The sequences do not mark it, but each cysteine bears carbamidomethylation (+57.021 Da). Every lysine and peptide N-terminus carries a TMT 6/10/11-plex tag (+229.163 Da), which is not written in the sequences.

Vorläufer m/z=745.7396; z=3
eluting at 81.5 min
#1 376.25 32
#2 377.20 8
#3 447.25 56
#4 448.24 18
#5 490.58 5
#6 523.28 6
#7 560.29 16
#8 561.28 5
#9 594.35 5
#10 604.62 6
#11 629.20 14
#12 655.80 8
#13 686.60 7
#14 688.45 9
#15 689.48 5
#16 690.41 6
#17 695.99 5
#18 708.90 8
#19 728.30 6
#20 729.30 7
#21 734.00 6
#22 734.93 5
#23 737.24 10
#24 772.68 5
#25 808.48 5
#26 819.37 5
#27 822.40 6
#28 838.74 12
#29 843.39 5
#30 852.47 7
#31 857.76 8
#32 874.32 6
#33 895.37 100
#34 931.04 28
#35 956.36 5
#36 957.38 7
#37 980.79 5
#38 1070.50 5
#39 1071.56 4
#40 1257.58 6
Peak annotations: y1 +K (376.25), y2 +A (447.25), y3 +I (560.29), y4 +Q (688.45), y5 +M (819.37), b6 (843.39), b7 +L (956.36), b8 +N (1070.50), b9++ +W (629.20), b10++ +C (708.90), b12++ +MQ (838.74), b13++ +I (895.37), y1 isotope (377.20), y2 isotope (448.24), y3 isotope (561.28), y4 isotope (689.48)
Likeliest peptide: LGSQDLLNWCMQIAK - 0.99
Mods: only the fixed ones
Formula: C93[13C]8H165N23[15N]2O27S2
Calculated monoisotopic mass: 2234.1957 Da
From protein: Receptor tyrosine-protein kinase erbB-2 (ERBB2, P04626)
Residues: 817-831
Species: Homo sapiens

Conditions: Sample from Homo sapiens. Experimental condition: material: cells (streptavidin-enriched proximity-labeled proteins); genotype: doxycycline-inducible AT1R-APEX overexpression; extract: biotin-streptavidin enrichment; method: TMT multiplexed labeling, Orbitrap. Protein digestion was performed with trypsin. The technique used to fragment the peptides was CID. Fragment m/z values are accurate only to about 0.5.